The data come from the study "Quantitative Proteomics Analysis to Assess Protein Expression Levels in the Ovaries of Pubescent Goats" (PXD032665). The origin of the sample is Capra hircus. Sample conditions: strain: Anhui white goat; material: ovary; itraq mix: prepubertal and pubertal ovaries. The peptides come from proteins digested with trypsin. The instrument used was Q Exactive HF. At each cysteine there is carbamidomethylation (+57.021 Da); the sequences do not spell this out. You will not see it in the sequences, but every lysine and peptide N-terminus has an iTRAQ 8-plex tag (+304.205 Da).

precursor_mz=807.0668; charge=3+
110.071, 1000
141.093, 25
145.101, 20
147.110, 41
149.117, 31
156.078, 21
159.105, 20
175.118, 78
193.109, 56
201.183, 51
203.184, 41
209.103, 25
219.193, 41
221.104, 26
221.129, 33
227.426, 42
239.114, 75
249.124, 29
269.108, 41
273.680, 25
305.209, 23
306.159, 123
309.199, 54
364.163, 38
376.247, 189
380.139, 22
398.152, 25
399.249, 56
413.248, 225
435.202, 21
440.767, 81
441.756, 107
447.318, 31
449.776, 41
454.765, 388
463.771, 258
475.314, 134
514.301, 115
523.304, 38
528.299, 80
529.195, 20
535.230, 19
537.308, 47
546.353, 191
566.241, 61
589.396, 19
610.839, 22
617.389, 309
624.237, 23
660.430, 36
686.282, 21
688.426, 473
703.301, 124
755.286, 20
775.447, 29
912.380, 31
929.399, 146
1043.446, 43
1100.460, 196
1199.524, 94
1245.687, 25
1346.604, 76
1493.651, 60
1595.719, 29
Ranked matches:
  AVAAAHTFFVGNPEHMEMR | 99%
Calculated monoisotopic mass: 2418.1880 Da | Precursor mass error: -3.9 ppm | Matched intensity: 81% | Backbone bonds with an ion: 17 of 18 | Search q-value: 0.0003 | Measured neutral mass: 2418.179 Da | Residues whose order the peaks leave open: P13-E14
Identified fragments:
110.071: H immonium
175.118: y1
209.103: y3-H2O^2
221.104: HT-H2O internal
221.129: TF-CO internal
239.114: HT internal
249.124: TF internal
269.108: HM internal
305.209: tag ion
306.159: y2
364.163: PEH internal
376.247: b1
413.248: b6^2
435.202: y3
447.318: a2
454.765: b7-H2O^2
463.771: b7^2
475.314: b2
528.299: b8-H2O^2
537.308: b8^2
546.353: b3
566.241: y4
589.396: a4
610.839: b9^2
617.389: b4
660.430: a5
686.282: y5-NH3
688.426: b5
703.301: y5
755.286: PEHMEM internal
912.380: y7-NH3
929.399: y7
1043.446: y8
1100.460: y9
1199.524: y10
1346.604: y11
1493.651: y12